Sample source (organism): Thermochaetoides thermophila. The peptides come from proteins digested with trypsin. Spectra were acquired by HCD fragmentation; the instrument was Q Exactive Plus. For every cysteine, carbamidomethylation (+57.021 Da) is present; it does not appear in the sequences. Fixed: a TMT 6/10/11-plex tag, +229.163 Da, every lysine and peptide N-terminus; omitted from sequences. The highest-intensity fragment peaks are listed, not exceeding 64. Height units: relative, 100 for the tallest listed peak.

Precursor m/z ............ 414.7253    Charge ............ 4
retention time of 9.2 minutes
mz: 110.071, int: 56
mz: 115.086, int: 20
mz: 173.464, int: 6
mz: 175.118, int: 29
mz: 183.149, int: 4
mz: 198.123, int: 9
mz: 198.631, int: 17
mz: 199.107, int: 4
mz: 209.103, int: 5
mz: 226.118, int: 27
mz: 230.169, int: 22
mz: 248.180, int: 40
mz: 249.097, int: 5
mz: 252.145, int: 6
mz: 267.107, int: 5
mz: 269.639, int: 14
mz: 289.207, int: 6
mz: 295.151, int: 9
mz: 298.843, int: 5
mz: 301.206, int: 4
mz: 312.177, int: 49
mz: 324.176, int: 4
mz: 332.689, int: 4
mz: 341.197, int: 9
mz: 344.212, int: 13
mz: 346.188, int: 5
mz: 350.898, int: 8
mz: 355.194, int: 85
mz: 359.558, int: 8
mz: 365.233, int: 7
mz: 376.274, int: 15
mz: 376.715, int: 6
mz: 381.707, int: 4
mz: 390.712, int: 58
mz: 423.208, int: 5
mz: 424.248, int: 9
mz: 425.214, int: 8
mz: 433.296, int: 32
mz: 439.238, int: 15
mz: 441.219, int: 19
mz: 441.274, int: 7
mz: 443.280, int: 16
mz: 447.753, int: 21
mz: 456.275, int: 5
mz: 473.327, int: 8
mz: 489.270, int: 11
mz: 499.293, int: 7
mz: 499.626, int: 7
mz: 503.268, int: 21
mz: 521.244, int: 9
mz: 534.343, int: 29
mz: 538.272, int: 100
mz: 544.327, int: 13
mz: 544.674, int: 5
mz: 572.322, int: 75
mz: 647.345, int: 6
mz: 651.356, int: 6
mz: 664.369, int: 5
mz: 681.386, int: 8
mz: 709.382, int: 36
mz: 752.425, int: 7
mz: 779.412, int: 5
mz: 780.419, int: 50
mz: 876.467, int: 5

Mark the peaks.
175.118 -> y1; 312.177 -> y2; 441.219 -> y3; 538.272 -> y4; 269.639 -> y4++; 651.356 -> y5; 779.412 -> y6; 876.467 -> y7; 344.212 -> b1; 443.280 -> b2; 572.322 -> b3; 709.382 -> b4; 355.194 -> b4++; 780.419 -> b5; 390.712 -> b5++; 439.238 -> b6++; 503.268 -> b7++; 295.151 -> y2-NH3; 423.208 -> y3-H2O; 521.244 -> y4-NH3; 346.188 -> b4-H2O++; 381.707 -> b5-H2O++; 544.327 -> a3; 681.386 -> a4; 752.425 -> a5; 198.123 -> int. PQ-CO; 209.103 -> int. HA; 226.118 -> int. PQ; 249.097 -> int. EH-H2O; 267.107 -> int. EH; 110.071 -> imm. H; 230.169 -> intact tag

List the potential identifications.
NVEHAPQIPEHR
Reliability: 99%

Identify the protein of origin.
DMAP1-binding domain-containing protein (CTHT_0022200, G0S415, Chaetomium thermophilum), residues 1638 to 1649.

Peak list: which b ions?
b1, b2, b3, b4, b5, b6 and b7.

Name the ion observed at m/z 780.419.
That peak, m/z 780.419, is b5: the first 5 residues (NVEHA), charge 1+.